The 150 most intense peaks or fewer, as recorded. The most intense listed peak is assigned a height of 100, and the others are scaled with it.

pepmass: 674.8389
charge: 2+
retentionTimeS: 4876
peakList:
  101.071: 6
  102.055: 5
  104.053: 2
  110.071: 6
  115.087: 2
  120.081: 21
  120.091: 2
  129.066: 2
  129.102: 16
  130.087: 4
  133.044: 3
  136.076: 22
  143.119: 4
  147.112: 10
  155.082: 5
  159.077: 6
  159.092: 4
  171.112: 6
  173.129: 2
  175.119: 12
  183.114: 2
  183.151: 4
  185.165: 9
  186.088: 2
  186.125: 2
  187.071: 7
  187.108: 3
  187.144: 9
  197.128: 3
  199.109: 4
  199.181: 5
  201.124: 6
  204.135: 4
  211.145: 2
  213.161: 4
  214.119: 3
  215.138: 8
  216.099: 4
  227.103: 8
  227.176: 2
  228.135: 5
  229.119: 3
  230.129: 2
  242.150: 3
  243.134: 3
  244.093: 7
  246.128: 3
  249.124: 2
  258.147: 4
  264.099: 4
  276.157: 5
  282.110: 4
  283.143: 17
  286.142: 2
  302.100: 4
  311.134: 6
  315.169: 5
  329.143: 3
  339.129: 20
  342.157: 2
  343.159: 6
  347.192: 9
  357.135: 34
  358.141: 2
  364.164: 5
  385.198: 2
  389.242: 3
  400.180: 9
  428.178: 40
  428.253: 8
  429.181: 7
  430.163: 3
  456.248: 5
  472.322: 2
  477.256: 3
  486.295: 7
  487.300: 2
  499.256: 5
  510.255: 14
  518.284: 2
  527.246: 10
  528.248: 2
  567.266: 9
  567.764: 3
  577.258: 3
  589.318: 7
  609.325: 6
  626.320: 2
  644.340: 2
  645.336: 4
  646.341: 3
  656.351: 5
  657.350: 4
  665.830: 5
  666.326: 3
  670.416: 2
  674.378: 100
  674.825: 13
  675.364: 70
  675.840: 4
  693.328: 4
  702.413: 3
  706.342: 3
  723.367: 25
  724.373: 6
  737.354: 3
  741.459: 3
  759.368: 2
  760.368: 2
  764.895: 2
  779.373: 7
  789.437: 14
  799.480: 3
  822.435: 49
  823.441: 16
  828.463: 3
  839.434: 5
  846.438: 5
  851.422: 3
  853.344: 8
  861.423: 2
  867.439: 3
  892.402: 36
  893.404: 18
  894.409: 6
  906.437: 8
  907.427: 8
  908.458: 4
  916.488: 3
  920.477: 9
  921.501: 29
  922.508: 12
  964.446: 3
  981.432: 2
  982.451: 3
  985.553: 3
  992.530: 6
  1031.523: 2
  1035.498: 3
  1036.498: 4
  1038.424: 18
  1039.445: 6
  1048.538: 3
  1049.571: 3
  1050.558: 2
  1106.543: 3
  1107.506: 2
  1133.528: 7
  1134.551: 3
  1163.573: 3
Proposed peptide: [Gln->pyro-Glu]-QTSGAVVNVYAEK
Reliability: secure
Not ruled out: none found
Elemental formula: C59H93N15O21
Calculated mass: 1347.6670 Da
Bonds covered: 10 of 12
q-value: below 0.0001
Order taken from the database: Q1-S3
Marked peaks:
- 101.071: imm(Q)
- 102.055: imm(E)
- 129.102: y(1)-H2O
- 130.087: y(1)-NH3
- 136.076: imm(Y)
- 147.112: y(1)
- 216.099: int(SGA)
- 228.135: int(GAV)
- 258.147: y(2)-H2O
- 276.157: y(2)
- 282.110: b(3)-H2O
- 315.169: int(SGAV)
- 329.143: a(4)
- 339.129: b(4)-H2O
- 347.192: y(3)
- 357.135: b(4)
- 358.141: b(4) 13C
- 400.180: a(5)
- 428.178: b(5)
- 429.181: b(5) 13C
- 510.255: y(4)
- 527.246: b(6)
- 528.248: b(6) 13C
- 609.325: y(5)
- 626.320: b(7)
- 665.830: precursor-H2O 2+
- 666.326: precursor-H2O 2+ 13C
- 706.342: y(6)-NH3
- 723.367: y(6)
- 724.373: y(6) 13C
- 822.435: y(7)
- 823.441: y(7) 13C
- 839.434: b(9)
- 921.501: y(8)
- 922.508: y(8) 13C
- 992.530: y(9)
- 1049.571: y(10)
Another precursor seems to contribute: DADQMSIAEIEK [z=2] - b(2) 187.071, b(3) 302.100, y(3) 389.242, y(4) 518.284, y(5) 589.318, y(7) 789.437, y(8) 920.477, y(9) 1048.538

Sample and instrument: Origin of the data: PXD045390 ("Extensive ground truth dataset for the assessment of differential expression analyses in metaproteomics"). For digestion, trypsin was used. Tandem mass spectra were obtained on Orbitrap Exploris 480 by means of HCD fragmentation.